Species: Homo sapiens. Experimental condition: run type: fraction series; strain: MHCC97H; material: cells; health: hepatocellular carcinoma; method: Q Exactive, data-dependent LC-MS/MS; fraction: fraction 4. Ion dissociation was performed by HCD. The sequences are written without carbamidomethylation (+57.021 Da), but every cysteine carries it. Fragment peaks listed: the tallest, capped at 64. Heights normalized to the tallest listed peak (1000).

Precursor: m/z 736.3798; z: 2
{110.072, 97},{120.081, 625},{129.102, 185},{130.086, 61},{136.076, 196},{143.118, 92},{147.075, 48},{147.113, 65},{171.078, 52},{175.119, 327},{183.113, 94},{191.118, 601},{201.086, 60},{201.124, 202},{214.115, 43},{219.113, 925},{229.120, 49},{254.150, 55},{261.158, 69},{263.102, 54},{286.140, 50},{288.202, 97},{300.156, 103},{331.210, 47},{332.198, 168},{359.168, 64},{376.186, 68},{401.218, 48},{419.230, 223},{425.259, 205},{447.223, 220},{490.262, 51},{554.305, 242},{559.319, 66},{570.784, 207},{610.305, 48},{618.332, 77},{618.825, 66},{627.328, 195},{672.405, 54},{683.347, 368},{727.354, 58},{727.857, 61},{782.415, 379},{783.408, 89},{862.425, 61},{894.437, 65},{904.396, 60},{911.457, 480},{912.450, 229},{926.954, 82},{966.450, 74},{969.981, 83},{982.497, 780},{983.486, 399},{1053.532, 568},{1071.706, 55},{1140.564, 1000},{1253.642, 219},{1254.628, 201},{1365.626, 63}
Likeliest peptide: AFLSAAEVEEHLR
ID confidence: near certain
Next best: -
Calculated monoisotopic mass: 1470.7467 Da | Precursor error: -1.1 ppm | Bonds covered: 11 of 12 | Source protein: Ketimine reductase mu-crystallin (CRYM, Q14894) | Order not fixed by the main ion series: A1-F2
Explained peaks:
1140.564,y10
219.113,b2
982.497,y8
120.081,F immonium
191.118,a2
1053.532,y9
911.457,y7
782.415,y6
683.347,y5
175.119,y1
554.305,y4
419.230,b4
447.223,y7-H2O^2
1253.642,y11
570.784,y10^2
425.259,y3
201.124,int(LS)
627.328,y11^2
332.198,b3
300.156,int(AEV)
288.202,y2
110.072,H immonium
183.113,int(LS-H2O)
261.158,int(FL)
894.437,y7-NH3
201.086,int(AE)
490.262,b5
229.120,int(EV)
401.218,b4-H2O